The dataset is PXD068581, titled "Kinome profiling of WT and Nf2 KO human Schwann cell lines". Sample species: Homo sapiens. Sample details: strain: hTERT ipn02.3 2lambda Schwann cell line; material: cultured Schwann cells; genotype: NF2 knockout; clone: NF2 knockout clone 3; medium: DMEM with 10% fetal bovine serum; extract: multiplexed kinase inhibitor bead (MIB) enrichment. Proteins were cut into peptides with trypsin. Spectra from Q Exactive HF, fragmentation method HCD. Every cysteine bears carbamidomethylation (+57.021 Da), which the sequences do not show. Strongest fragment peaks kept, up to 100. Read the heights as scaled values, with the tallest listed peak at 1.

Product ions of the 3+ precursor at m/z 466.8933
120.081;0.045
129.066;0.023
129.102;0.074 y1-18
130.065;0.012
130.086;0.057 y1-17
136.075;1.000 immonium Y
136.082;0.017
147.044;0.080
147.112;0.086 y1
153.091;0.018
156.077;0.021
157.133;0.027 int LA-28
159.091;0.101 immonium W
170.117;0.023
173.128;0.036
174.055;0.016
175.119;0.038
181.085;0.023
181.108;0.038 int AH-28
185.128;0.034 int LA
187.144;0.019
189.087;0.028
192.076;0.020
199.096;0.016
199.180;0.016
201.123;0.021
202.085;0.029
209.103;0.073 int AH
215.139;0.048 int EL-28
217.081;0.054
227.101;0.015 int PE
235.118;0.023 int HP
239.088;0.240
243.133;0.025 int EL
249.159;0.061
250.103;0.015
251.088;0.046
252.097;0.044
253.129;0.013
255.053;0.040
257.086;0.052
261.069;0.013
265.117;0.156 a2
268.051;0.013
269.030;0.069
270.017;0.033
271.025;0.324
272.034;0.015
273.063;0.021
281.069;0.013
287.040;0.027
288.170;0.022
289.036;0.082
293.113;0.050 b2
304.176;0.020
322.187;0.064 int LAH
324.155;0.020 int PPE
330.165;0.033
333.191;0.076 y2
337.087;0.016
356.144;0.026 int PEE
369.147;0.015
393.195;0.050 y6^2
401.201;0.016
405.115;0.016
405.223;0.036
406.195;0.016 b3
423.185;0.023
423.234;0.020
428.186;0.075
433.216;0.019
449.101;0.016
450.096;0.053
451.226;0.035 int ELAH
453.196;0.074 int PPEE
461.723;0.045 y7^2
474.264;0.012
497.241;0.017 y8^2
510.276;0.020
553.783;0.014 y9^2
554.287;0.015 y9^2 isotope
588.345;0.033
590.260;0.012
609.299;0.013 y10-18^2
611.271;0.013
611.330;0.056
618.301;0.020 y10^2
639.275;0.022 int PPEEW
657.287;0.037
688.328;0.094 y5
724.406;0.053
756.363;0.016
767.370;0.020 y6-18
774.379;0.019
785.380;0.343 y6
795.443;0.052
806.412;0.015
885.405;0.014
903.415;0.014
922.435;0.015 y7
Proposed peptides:
  YELAHPPEEWK (0.99)
PTMs: none
Monoisotopic mass: 1397.6616 Da
Precursor error: -2.5 ppm
Matched intensity: 54%
Cleavages seen: 8 of 10
Protein match: Focal adhesion kinase 1 (PTK2, Q05397)
Protein's organism: Homo sapiens
Observed mass: 1397.658 Da